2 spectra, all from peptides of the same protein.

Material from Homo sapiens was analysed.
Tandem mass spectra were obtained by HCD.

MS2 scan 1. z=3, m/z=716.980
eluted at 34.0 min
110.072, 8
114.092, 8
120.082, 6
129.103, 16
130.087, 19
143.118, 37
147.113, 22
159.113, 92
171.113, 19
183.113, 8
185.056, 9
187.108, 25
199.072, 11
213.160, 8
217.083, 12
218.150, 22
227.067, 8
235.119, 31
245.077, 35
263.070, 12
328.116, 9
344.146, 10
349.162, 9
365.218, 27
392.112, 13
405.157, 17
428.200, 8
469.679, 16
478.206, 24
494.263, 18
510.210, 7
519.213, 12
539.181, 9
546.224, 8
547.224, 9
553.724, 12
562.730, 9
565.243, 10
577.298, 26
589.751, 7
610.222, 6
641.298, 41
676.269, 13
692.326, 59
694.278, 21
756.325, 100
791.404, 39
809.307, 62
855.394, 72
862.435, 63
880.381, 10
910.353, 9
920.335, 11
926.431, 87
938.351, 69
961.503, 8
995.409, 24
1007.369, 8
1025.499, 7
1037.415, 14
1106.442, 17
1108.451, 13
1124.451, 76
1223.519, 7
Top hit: SVPHNESEDEVAVDM(+15.99)EFAK (confidence 90%)
Peak labels: 110.07 (immonium H), 120.08 (immonium F), 129.10 (y1-H2O), 130.09 (y1-NH3), 143.12 (int. VA-CO), 147.11 (y1), 159.11 (a2), 171.11 (int. VA), 183.11 (y3 2+), 187.11 (b2), 199.07 (int. ES-H2O), 217.08 (int. ES), 218.15 (y2), 227.07 (int. ED-H2O), 235.12 (int. PH), 245.08 (int. ED), 263.07 (int. DM(+15.99)), 344.15 (int. DEV), 349.16 (int. PHN), 365.22 (y3), 392.11 (int. DM(+15.99)E), 428.20 (y7 2+), 478.21 (int. PHNE), 494.26 (y4), 539.18 (int. DM(+15.99)EF), 553.72 (b10-H2O 2+), 562.73 (b10 2+), 577.30 (y5-CH4SO), 641.30 (y5), 692.33 (y6-CH4SO), 694.28 (int. PHNESE), 756.33 (y6), 855.39 (y7), 862.44 (y8-CH4SO), 880.38 (b8), 926.43 (y8), 961.50 (y9-CH4SO), 995.41 (b9), 1025.50 (y9), 1106.44 (b10-H2O), 1124.45 (b10), 1223.52 (b11)

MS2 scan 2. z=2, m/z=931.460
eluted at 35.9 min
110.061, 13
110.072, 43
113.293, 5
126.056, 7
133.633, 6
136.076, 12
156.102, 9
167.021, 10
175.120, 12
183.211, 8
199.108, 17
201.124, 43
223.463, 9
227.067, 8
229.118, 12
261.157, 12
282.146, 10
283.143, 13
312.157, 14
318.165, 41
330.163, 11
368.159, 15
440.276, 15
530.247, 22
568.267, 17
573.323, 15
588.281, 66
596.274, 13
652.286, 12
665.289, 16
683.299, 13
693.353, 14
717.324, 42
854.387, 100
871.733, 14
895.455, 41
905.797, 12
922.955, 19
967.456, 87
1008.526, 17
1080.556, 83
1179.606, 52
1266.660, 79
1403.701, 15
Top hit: DITEHSVLIHEYYSR (confidence 99%)
Peak labels: 110.07 (immonium H), 136.08 (immonium Y), 175.12 (y1), 201.12 (a2), 229.12 (b2), 312.16 (b3-H2O), 330.16 (b3), 368.16 (int. TEH), 588.28 (y4), 596.27 (b5), 665.29 (b6-H2O), 683.30 (b6), 693.35 (y11-H2O 2+), 717.32 (y5), 854.39 (y6), 895.46 (b8), 922.96 (parent-NH3 2+), 967.46 (y7), 1008.53 (b9), 1080.56 (y8), 1179.61 (y9), 1266.66 (y10), 1403.70 (y11)

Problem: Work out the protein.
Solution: Eukaryotic translation initiation factor 3 subunit F (EIF3F, O00303).

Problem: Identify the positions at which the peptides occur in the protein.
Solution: SVPHNESEDEVAVDMEFAK (136-154), DITEHSVLIHEYYSR (178-192).

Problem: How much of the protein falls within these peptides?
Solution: 10% coverage, from 34 of 357 residues.